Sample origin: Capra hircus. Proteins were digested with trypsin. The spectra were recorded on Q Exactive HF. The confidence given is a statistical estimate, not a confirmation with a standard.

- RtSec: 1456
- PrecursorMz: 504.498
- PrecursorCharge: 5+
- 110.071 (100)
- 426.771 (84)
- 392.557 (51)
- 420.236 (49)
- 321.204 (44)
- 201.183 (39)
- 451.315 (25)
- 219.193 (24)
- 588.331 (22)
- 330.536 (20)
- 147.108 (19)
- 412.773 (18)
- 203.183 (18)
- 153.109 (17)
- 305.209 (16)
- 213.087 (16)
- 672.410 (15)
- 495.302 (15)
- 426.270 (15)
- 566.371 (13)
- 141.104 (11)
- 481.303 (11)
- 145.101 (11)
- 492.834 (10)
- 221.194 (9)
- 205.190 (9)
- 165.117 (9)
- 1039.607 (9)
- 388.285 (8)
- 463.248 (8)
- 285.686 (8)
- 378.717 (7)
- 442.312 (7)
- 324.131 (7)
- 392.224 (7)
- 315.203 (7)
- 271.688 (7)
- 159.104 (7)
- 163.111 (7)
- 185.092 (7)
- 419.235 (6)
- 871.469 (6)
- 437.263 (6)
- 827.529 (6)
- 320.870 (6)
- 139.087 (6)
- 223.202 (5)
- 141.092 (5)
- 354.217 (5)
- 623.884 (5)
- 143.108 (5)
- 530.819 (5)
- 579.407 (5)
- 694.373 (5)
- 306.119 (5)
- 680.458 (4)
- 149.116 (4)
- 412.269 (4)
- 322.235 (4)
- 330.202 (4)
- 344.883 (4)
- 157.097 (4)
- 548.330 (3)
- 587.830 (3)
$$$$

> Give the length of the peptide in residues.
It has 11 residues.

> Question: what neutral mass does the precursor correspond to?
The calculation (m/z − 1.00728) × 5 returns 2517.454 Da.

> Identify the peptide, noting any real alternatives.
(itraq8)-DK(itraq8)HADPDFTK(itraq8)K(itraq8)
Confidence: 0.99

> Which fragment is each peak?
mz,ion
110.071,imm(H)
185.092,internal-DP-CO
213.087,internal-DP
305.209,intact tag
324.131,internal-HAD
330.536,b3+++
354.217,b4+++
392.557,b5+++
420.236,b1
426.771,b2++
442.312,y2++
451.315,y1
463.248,b7+++
492.834,y3++
495.302,b3++
530.819,b4++
566.371,y4++
588.331,b5++
623.884,y5++
672.410,y6++
694.373,b7++

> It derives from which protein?
Inter-alpha-trypsin inhibitor heavy chain 2 (ITIH2, A0A452FV98), residues 629 to 639; it is shared, with other genes numbering 2.